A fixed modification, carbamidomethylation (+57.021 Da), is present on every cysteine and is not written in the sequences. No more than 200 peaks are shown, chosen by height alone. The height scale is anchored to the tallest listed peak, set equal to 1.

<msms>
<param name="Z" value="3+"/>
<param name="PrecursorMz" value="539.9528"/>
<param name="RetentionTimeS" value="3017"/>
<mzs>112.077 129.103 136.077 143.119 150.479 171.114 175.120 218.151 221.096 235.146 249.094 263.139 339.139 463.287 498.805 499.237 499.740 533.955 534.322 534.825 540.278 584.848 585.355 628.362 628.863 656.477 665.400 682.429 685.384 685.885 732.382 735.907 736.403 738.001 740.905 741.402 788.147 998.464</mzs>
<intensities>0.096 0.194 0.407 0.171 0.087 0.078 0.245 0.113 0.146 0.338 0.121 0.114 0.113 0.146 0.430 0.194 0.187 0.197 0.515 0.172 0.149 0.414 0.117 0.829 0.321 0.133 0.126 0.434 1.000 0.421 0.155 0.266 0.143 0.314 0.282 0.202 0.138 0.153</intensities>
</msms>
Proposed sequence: M[Oxidation]TNSTAASRPPVTLR (99%)
Elemental formula: C66H116N22O23S | Cleavages seen: 9 of 14 | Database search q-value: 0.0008 | Cleavage: one end was not made by the enzyme
Ion assignments:
ion	m/z
y1	175.120
a2	221.096
b2	249.094
y8 2+	463.287
y9 2+	498.805
parent-H2O 3+	533.955
y10 2+	534.322
y10 2+ M+1	534.825
y11 2+	584.848
y12 2+	628.362
y12 2+ M+1	628.863
y6-NH3	665.400
y6	682.429
y13 2+	685.384
y13 2+ M+1	685.885
y14 2+	735.907
y14 2+ M+1	736.403

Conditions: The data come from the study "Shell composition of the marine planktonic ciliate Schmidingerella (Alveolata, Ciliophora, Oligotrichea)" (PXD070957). Sample conditions: organism: Schmidingerella; strain: SPMC 176; material: shells; medium: artificial seawater with f/2 medium, fed Heterocapsa triquetra and Isochrysis galbana; extract: proteinase K then trypsin digest. The protein sample was treated with trypsin for digestion. Instrument: Q Exactive; fragmentation: HCD.